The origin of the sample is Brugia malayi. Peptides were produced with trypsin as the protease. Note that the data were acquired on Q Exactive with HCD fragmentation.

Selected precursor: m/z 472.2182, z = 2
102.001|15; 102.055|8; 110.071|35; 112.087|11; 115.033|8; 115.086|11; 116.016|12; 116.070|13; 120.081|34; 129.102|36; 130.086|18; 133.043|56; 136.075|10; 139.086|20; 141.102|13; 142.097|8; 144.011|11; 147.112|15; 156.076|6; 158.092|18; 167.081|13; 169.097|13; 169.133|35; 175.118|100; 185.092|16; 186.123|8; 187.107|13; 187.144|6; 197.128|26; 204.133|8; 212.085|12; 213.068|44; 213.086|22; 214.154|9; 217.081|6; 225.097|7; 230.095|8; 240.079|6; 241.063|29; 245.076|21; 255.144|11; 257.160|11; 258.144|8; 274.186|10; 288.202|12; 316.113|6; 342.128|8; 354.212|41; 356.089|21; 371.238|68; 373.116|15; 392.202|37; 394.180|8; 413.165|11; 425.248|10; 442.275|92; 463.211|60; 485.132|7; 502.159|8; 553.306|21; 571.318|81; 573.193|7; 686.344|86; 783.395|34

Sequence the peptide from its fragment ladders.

The 2+ precursor at m/z 472.2182 corresponds to a neutral mass of 942.422 Da.

y ions, from the C-terminus, starting at water plus a proton (19.018):
y1 175.118: +156.100 = R
y2 274.186: +99.068 = V
y3 371.238: +97.052 = P
y4 442.275: +71.037 = A
y5 571.318: +129.043 = E
y6 686.344: +115.026 = D
y7 783.395: +97.051 = P
How far from the last y ion to MH+? 160.03 = C(+57.02)

b ladder (N-terminus first), start = proton (1.007):
b 373.116: +372.109 = a stretch that the mass alone does not identify
b 502.159: +129.043 = E
b 573.193: +71.034 = A
What is left from the last b ion to MH+ less water: 352.23 = a stretch that the mass alone does not identify

Calculated mass 942.423 Da; matched peptide C[+57.0215]PDEAPVR.

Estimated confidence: 99%
Peak identities:
mz,ion
102.055,immonium E
112.087,immonium R-NH3
133.043,a1+
141.102,int. AP-CO
158.092,y1-NH3+
169.097,int. AP
169.133,int. PV-CO
175.118,y1+
185.092,int. PD-CO
197.128,int. PV
213.086,int. PD
217.081,int. DE-CO
230.095,a2+
240.079,b2-H2O+
245.076,int. DE
257.160,y2-NH3+
274.186,y2+
316.113,int. DEA
342.128,int. PDE
354.212,y3-NH3+
371.238,y3+
373.116,b3+
392.202,y7++
413.165,int. PDEA
425.248,y4-NH3+
442.275,y4+
463.211,parent-H2O++
502.159,b4+
553.306,y5-H2O+
571.318,y5+
573.193,b5+
686.344,y6+
783.395,y7+